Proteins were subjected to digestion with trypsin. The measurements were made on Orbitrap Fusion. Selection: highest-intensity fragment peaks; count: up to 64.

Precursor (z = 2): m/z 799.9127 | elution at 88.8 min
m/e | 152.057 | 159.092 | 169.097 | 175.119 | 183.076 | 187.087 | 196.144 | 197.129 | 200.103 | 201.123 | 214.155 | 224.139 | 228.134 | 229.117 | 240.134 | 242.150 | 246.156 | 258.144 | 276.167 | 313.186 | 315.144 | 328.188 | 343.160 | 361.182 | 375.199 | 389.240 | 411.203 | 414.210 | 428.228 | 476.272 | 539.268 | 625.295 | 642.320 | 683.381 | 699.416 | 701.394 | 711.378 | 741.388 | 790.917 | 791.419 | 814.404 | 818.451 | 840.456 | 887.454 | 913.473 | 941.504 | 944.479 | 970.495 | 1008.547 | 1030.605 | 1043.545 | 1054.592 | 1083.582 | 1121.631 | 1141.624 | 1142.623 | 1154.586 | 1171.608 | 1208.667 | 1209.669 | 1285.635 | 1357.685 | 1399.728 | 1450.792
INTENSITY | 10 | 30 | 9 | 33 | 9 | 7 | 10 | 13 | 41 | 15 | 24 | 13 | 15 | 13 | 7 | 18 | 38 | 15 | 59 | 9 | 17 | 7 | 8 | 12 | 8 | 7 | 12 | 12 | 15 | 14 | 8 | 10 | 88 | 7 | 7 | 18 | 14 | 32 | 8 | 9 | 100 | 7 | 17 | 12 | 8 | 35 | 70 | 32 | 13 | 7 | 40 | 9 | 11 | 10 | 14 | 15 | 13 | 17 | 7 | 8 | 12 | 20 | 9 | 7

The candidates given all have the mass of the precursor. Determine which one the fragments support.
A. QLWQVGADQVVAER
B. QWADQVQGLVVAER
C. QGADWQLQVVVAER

A - QLWQVGADQVVAER.

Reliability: probable, 90%
Interpreted peaks: 944.48: y9, 1043.55: y10, 175.12: y1, 159.09: imm W, 214.16: a2, 1357.69: y12, 701.39: y6, 242.15: b2, 1171.61: y11, 428.23: b3, 228.13: internal-VGA, 1154.59: y11-17, 224.14: b2-18, 414.21: internal-WQV, 411.20: b3-17, 887.45: y8, 791.42: precursor-18(2+) M+1, 790.92: precursor-18(2+), 375.20: y3, 343.16: internal-DQV, 683.38: y6-18
Apparently also in the isolation window: LDVQSLTVVPPGDTR, charge 2, m/z 798.93; its peaks: 229.12: b2, 276.17: y2, 328.19: b3, 642.32: y6, 741.39: y7, 840.46: y8, 941.50: y9, 1054.59: y10, 1141.62: y11